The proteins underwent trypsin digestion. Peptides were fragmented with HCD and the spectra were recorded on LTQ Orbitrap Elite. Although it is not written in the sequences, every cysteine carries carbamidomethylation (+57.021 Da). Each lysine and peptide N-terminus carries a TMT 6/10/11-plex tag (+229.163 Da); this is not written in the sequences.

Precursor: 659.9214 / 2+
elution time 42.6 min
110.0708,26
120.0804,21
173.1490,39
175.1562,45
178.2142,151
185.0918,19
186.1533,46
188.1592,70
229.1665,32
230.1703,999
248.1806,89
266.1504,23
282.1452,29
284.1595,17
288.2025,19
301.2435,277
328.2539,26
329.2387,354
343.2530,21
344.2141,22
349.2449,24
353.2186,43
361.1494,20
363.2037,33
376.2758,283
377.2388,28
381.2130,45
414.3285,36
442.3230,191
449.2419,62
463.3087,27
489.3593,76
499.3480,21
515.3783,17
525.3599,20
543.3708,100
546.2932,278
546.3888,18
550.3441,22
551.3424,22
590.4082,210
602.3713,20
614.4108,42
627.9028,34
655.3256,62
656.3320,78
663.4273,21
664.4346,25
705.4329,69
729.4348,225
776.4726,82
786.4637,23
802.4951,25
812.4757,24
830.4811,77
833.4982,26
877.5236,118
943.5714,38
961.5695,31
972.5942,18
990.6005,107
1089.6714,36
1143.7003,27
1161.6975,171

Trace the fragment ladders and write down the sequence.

Neutral precursor mass: 1317.828 Da, from m/z 659.9214 at charge 2+.

y series, read from the C-terminus, beginning at water plus a proton (19.018):
y1 376.2758: +357.2580 = K(+229.16)
y2 489.3593: +113.0835 = L/I
y3 590.4082: +101.0489 = T
y4 705.4329: +115.0247 = D
y5 776.4726: +71.0397 = A
y6 877.5236: +101.0510 = T
y7 990.6005: +113.0769 = L/I
What remains between the final y ion and the whole peptide (MH+)? 328.24 = V with the terminal +229.16

We read the b series from the N-terminus, starting from a proton (1.007):
b1 329.2387: +328.2314 = V with the terminal +229.16
b2 442.3230: +113.0843 = L/I
b3 543.3708: +101.0478 = T
b4 614.4108: +71.0400 = A
b5 729.4348: +115.0240 = D
b6 830.4811: +101.0463 = T
b7 943.5714: +113.0903 = L/I
From the last b ion up to MH+ less water: 357.25 = K(+229.16)

The matching peptide is VLTADTLK; 1317.827 Da is its calculated mass. The ladders do not distinguish L from I.

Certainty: 99%
What each peak is:
ion	m/z
whole tag	230.1703
a1	301.2435
b1	329.2387
y4-H2O²⁺	344.2141
y4²⁺	353.2186
y1	376.2758
a2	414.3285
b2	442.3230
y2	489.3593
a3	515.3783
b3-H2O	525.3599
b3	543.3708
y3	590.4082
b4	614.4108
y4	705.4329
b5	729.4348
y5	776.4726
b6-H2O	812.4757
b6	830.4811
y6	877.5236
b7	943.5714
y7-H2O	972.5942
y7	990.6005